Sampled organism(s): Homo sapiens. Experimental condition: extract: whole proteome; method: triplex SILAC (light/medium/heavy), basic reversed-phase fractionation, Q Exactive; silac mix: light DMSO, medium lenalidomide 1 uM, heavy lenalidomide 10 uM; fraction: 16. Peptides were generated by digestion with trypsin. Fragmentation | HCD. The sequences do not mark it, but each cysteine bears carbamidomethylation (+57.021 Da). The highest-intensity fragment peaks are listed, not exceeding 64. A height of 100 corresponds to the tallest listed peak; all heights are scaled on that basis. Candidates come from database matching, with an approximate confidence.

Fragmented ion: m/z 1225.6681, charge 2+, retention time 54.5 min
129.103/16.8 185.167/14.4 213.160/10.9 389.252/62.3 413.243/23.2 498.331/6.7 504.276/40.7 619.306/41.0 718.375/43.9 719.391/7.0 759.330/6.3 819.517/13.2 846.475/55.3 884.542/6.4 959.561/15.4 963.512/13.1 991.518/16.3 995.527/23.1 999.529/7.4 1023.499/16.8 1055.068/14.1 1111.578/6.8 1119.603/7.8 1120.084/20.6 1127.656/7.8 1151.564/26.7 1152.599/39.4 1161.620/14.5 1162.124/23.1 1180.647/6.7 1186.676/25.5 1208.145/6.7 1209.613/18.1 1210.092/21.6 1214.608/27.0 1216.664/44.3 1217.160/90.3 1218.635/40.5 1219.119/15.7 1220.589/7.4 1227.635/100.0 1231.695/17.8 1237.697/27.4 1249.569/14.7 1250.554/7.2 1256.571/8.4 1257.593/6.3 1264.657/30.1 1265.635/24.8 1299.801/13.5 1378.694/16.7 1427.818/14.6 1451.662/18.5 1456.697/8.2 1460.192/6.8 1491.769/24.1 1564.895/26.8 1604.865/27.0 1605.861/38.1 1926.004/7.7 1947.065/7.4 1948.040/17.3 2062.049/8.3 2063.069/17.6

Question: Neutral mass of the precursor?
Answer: Computed: 2449.322 Da. Method: (m/z − 1.00728) × 2.

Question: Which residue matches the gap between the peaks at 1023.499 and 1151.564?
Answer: The gap amounts to 128.065; the matching residue is glutamine (Q) at residue mass 128.059.

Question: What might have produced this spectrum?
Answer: LVEALCAEHQINLIKVDDNKK
Certainty: 99%

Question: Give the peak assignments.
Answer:
y3	389.25
y4	504.28
y5	619.31
y6	718.38
y7	846.48
y8	959.56
y10	1186.68
y12	1427.82
y13	1564.90
y18++	1055.07
y19++	1119.60
b2	213.16
b4	413.24
b9	1023.50
b10	1151.56
b11	1264.66
b12	1378.69
b13	1491.77
b14	1604.87
b17	1947.07
b18	2062.05
b20++	1152.60
y1-H2O	129.10
a2	185.17
precursor-H2O++	1216.66
precursor-NH3++	1217.16
b14 isotope	1605.86
b18 isotope	2063.07

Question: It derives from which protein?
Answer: Small ribosomal subunit protein eS12 (RPS12, P25398), residues 64 to 84.